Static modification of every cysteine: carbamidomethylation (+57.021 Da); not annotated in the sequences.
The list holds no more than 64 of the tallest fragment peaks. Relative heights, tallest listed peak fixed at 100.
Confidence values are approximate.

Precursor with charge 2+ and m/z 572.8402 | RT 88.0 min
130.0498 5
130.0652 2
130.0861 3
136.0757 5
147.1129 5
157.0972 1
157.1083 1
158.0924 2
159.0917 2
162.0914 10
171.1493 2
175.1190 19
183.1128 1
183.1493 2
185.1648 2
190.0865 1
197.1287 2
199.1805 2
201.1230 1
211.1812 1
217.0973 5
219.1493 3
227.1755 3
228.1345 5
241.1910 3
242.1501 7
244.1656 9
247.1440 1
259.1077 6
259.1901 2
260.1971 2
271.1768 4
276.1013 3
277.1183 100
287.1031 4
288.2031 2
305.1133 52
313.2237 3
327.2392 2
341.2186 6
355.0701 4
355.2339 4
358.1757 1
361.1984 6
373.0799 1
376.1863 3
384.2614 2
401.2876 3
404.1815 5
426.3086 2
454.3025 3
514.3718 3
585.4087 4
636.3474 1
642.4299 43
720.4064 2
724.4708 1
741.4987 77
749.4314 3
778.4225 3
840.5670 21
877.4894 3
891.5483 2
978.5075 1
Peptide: [Acetyl]-DFVVGALILR, almost certain
Molecular formula: C54H89N13O14
Mass error: +0.6 ppm
Cleavages seen: 8 of 9
Protein's organism: Homo sapiens
Observed mass: 1143.666 Da
Order not shown by the fragments: D1-F2
Peak identities: 175.1190 = y1 +R, 288.2031 = y2 +L, 401.2876 = y3 +I, 514.3718 = y4 +L, 585.4087 = y5 +A, 642.4299 = y6 +G, 741.4987 = y7 +V, 840.5670 = y8 +V, 305.1133 = b2 +[Acetyl]-DF, 404.1815 = b3 +V, 157.1083 = y1-H2O, 158.0924 = y1-NH3, 271.1768 = y2-NH3, 384.2614 = y3-NH3, 724.4708 = y7-NH3, 287.1031 = b2-H2O, 130.0498 = a1, 277.1183 = a2, 376.1863 = a3, 157.0972 = int. VG, 199.1805 = int. LI-CO, 219.1493 = int. FV-CO, 227.1755 = int. LI, 228.1345 = int. VGA, 242.1501 = int. GAL, 247.1440 = int. FV, 341.2186 = int. VGAL, 355.2339 = int. GALI

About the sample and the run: The sample was sourced from Homo sapiens. The sample: clinical group: histologically normal; time: fetal; material: ovary; extract: SDS-PAGE gel protein fractionation; method: gel fractionation, LTQ Orbitrap Velos; fraction: 15. Proteins were proteolysed with trypsin. Precursors were fragmented using HCD.